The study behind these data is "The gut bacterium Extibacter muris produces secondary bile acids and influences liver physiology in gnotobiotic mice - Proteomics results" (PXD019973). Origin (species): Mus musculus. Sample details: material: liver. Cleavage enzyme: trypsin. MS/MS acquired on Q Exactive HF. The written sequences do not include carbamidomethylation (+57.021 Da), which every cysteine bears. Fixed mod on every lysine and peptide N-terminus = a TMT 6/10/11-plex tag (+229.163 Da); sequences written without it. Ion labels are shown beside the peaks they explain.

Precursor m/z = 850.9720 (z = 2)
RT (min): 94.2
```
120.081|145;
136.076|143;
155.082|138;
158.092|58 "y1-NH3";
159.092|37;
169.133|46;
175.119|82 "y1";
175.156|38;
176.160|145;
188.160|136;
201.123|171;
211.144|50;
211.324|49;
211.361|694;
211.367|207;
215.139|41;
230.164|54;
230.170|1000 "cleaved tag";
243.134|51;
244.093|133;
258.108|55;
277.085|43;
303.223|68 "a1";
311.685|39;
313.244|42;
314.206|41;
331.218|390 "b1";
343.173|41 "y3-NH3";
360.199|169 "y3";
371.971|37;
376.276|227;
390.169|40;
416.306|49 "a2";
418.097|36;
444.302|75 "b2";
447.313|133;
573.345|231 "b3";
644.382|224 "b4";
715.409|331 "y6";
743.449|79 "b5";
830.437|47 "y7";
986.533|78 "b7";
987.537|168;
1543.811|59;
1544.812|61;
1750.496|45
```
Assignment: TLEAVQDLLEQGR (prob. 99%)
Modified residues: only the fixed ones
Elemental formula: C70[13C]4H126N19[15N]O25
Monoisotopic mass: 1699.9308 Da
Matched intensity: 47%
Bonds covered: 9 of 12
Protein: Fatty acid synthase (Fasn, P19096)
Measured neutral mass: 1699.929 Da